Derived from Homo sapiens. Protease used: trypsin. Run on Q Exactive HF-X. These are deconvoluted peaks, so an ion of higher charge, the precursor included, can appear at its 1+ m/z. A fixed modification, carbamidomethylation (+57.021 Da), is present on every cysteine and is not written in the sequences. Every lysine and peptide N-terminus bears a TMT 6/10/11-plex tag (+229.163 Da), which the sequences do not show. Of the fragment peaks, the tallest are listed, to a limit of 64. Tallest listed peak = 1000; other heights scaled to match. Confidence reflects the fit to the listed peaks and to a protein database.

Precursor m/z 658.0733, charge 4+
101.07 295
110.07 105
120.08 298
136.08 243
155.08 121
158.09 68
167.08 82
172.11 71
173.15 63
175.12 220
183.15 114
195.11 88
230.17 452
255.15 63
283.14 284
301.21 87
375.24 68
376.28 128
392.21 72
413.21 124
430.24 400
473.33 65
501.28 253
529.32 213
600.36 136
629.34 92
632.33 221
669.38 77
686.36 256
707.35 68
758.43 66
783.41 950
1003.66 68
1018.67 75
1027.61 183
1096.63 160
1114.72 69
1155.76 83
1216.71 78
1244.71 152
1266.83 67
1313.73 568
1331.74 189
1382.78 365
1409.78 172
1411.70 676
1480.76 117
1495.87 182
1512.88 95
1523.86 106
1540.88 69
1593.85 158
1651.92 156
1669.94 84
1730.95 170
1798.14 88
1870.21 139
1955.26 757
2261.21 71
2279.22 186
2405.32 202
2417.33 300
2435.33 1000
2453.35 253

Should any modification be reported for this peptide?
Yes, it is modified: phosphorylation on S9 and phosphorylation on S11.

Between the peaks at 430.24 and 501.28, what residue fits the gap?
Difference 71.04, in line with alanine (A) (residue mass 71.04).

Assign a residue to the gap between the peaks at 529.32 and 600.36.
Observed 71.04, residue mass 71.04, matched to alanine (A).

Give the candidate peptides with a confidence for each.
AEVASALRS[+79.9663]FS[+79.9663]PLQPGQAPTGR
Posterior probability: 95%

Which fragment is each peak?
101.07 → immonium Q
120.08 → immonium F
158.09 → y1-NH3
175.12 → y1
230.17 → cleaved tag
283.14 → int QPG
301.21 → b1
392.21 → y8 2+
413.21 → y4-NH3
430.24 → y4
501.28 → y5
529.32 → b3
600.36 → b4
629.34 → y6
669.38 → b5-H2O
686.36 → y7
758.43 → b6
783.41 → y8
1027.61 → b8
1096.63 → b9-H3PO4